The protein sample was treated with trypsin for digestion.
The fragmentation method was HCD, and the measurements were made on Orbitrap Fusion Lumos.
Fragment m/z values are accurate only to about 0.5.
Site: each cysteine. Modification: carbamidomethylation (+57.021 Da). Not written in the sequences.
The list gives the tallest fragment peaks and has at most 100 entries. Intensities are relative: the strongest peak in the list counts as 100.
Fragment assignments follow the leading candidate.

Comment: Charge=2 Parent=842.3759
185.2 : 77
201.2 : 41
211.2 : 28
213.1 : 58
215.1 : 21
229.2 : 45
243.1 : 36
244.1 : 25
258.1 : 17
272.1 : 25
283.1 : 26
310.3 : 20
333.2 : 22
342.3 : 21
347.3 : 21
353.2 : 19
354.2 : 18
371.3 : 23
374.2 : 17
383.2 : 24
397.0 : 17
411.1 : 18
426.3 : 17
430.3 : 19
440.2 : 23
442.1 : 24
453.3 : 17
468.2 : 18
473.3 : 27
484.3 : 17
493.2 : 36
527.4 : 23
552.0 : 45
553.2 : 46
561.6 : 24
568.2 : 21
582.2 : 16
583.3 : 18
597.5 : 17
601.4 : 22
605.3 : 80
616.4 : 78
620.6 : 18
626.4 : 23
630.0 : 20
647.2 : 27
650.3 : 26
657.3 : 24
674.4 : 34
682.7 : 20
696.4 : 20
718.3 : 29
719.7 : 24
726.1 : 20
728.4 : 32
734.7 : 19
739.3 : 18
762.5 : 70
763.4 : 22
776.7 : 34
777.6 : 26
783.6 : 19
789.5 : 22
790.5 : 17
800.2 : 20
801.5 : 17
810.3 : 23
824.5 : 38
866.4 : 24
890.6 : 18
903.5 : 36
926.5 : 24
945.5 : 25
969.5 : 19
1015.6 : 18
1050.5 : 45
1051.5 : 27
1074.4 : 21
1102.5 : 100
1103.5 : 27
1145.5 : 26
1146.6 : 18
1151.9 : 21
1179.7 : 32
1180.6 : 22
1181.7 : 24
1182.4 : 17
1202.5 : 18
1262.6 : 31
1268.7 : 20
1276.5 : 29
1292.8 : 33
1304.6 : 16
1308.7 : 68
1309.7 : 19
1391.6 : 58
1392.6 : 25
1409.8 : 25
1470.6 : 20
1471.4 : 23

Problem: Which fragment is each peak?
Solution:
333.2  y3 +TGR
605.3  y6 +GTN
718.3  y7 +I
789.5  y8 +A
903.5  y9 +N
1050.5  y10 +F
1179.7  y11 +E
1308.7  y12 +E
728.4  y13(2+) +M(+15.99)
229.2  b2 +MP
215.1  y2-NH3
430.3  y4-NH3
211.2  b2-H2O
616.4  b5-H2O
201.2  a2
1051.5  y10 isotope
1180.6  y11 isotope
1309.7  y12 isotope

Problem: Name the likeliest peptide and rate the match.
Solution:
1) MPM(+15.99)EEFNAIGTNTGR, probability 99%

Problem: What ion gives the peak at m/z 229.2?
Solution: Assignment for m/z 229.2: b2, i.e. the first 2 residues (MP), charge 1+.

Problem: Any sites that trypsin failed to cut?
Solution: No missed cleavages.

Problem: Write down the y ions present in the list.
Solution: y3, y6, y7, y8, y9, y10, y11, y12 and y13.

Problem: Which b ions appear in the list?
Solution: b2.